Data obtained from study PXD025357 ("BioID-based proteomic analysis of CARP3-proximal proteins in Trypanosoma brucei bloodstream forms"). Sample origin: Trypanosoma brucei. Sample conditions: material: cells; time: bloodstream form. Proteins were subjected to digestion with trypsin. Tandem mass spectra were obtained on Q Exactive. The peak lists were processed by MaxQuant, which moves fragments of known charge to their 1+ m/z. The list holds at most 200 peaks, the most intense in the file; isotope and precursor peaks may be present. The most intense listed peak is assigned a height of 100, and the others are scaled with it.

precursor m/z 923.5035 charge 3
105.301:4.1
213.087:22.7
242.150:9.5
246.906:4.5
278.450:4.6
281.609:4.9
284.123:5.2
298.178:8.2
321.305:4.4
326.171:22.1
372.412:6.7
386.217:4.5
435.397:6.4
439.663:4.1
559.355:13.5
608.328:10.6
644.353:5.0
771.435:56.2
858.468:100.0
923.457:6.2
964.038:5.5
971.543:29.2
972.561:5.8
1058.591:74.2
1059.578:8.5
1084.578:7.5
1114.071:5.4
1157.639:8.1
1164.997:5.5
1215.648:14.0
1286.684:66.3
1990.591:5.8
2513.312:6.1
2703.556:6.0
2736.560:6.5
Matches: {"LQSFLRPEIMAPDLVSLSPDTVAIR": "very likely"}
Mods: none
Theoretical neutral mass: 2767.4942 Da
Precursor error: -2.0 ppm
Cleavages seen: 9 of 24
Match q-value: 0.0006
Protein: Intraflagellar transport protein 80 (Tb10.61.1560, Q388A9)
Position in protein: 420-444
Protein's organism: Trypanosoma brucei
Neutral mass: 2767.489 Da
Order not shown by the fragments: L1-Q2, S3-E8, I9-M10, P12-L14, S16-L17, P19-D20, T21-R25
Interpreted peaks: 213.087 is int. PD | 242.150 is b2+ | 284.123 is int. APD | 326.171 is int. PDL | 386.217 is y7++ | 559.355 is y5+ | 608.328 is b10++ | 771.435 is y7+ | 858.468 is y8+ | 971.543 is b8+ | 1058.591 is y10+ | 1157.639 is y11+ | 1215.648 is b10+ | 1286.684 is b11+